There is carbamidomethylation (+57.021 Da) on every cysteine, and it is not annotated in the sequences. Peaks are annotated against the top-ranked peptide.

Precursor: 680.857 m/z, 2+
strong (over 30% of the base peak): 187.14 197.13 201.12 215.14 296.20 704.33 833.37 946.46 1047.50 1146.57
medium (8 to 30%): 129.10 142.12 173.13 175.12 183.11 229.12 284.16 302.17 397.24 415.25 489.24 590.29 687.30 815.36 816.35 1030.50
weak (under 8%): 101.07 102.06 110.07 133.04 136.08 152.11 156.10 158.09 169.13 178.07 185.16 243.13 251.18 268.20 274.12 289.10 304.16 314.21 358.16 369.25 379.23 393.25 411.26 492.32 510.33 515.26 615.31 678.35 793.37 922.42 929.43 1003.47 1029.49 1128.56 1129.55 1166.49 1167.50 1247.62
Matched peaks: y1 (175.12), y2 (304.16), y4 (489.24), y5 (590.29), y6 (704.33), y7 (833.37), y8 (946.46), y9 (1047.50), y10 (1146.57), y11 (1247.62), b2 (215.14), b3 (314.21), b4 (415.25), y1-NH3 (158.09), y7-H2O (815.36), y7-NH3 (816.35), y8-NH3 (929.43), y9-H2O (1029.49), y10-H2O (1128.56), y10-NH3 (1129.55), y11-H2O++ (615.31), b2-H2O (197.13), b3-H2O (296.20), b4-H2O (397.24), a2 (187.14), internal TV-CO (173.13), internal TV-H2O (183.11), internal TV (201.12), internal LE (243.13), internal TVT-H2O (284.16), internal TVT (302.17), Q immonium (101.07), E immonium (102.06)
Top candidate: LTVTLENTGQER
Est. probability: 99%
Mods: none; Bond coverage: 10 of 11; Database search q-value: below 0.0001; Observed mass: 1359.699 Da; Order not fixed by the main ion series: G9-Q10

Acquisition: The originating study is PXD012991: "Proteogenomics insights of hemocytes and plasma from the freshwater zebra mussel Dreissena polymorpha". Sample source (organism): Dreissena polymorpha. The digestion used trypsin. Run on Q Exactive.